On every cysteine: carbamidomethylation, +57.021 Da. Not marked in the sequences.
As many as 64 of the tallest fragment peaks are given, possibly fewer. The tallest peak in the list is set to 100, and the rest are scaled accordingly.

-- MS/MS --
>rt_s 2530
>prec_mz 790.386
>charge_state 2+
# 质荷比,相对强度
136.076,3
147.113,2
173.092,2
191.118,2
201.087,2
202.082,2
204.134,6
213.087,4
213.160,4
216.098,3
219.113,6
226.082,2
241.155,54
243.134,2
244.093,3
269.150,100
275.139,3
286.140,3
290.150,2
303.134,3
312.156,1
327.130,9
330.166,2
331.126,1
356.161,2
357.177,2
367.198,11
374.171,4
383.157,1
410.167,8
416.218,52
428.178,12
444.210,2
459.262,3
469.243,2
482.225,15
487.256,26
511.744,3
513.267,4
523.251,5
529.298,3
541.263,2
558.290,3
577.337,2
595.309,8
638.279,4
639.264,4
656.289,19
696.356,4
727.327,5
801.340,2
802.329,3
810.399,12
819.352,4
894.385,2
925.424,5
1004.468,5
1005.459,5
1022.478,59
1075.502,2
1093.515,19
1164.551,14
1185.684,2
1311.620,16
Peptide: (+26)-IEFAAPDNTIDYGK
Reliability: 80%
Lower-ranked matches: none
Neutral mass: 1578.757 Da
Labelled peaks: 136.076 = immonium Y, 147.113 = y1, 191.118 = internal FA-CO, 204.134 = y2, 213.087 = internal PD, 216.098 = internal NT, 219.113 = internal FA, 241.155 = a2, 269.150 = b2, 290.150 = internal FAA, 312.156 = internal TID-H2O, 327.130 = internal PDN, 330.166 = internal TID, 331.126 = internal DNT, 367.198 = y3, 416.218 = b3, 428.178 = internal PDNT, 444.210 = internal DNTI, 459.262 = a4, 469.243 = b4-H2O, 482.225 = y4, 487.256 = b4, 511.744 = y9^2+, 541.263 = internal PDNTI, 558.290 = b5, 595.309 = y5, 656.289 = internal PDNTID, 696.356 = y6, 810.399 = y7, 925.424 = y8, 1004.468 = y9-H2O, 1005.459 = y9-NH3, 1022.478 = y9, 1075.502 = y10-H2O, 1093.515 = y10, 1164.551 = y11, 1311.620 = y12

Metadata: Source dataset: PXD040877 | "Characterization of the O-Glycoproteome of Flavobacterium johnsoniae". Species of origin: Flavobacterium johnsoniae UW101. The protease used was trypsin. Measurements were performed with Orbitrap Fusion Lumos as the instrument.